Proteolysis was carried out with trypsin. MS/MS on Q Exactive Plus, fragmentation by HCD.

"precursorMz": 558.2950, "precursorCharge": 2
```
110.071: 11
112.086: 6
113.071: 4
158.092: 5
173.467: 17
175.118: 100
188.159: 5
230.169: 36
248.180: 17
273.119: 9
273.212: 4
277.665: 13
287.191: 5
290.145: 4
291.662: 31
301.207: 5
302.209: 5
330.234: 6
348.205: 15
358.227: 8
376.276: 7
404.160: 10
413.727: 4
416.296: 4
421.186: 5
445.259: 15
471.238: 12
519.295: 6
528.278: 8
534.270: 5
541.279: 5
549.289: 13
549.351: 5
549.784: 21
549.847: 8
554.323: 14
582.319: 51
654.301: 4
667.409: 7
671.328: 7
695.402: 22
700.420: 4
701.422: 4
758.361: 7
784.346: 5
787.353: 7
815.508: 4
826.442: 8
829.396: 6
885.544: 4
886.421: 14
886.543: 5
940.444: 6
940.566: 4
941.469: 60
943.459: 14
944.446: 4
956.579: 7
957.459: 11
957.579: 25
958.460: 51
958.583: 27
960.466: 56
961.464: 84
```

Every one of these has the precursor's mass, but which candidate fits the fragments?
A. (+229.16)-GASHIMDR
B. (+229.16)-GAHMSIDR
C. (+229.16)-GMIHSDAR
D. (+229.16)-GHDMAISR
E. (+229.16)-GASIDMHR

A, i.e. (+229.16)-GASHIMDR. Compare the matched b and y ions: 18 for A, 10 for B, 5 for C, 5 for D and 9 for E.

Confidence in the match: 0.99
Ions assigned: immonium H at 110.071, immonium R-17 at 112.086, y1-17 at 158.092, y1 at 175.118, tag ion at 230.169, y2-17 at 273.119, b1 at 287.191, y2 at 290.145, b4^2+ at 291.662, a2 at 330.234, b5^2+ at 348.205, b2 at 358.227, y3-17 at 404.160, b6^2+ at 413.727, y3 at 421.186, b3 at 445.259, b7^2+ at 471.238, y4 at 534.270, parent-18^2+ at 549.289, parent-17^2+ at 549.784, a4 at 554.323, b4 at 582.319, y5-17 at 654.301, a5 at 667.409, y5 at 671.328, b5 at 695.402, y6 at 758.361, b6 at 826.442, y7 at 829.396, b7 at 941.469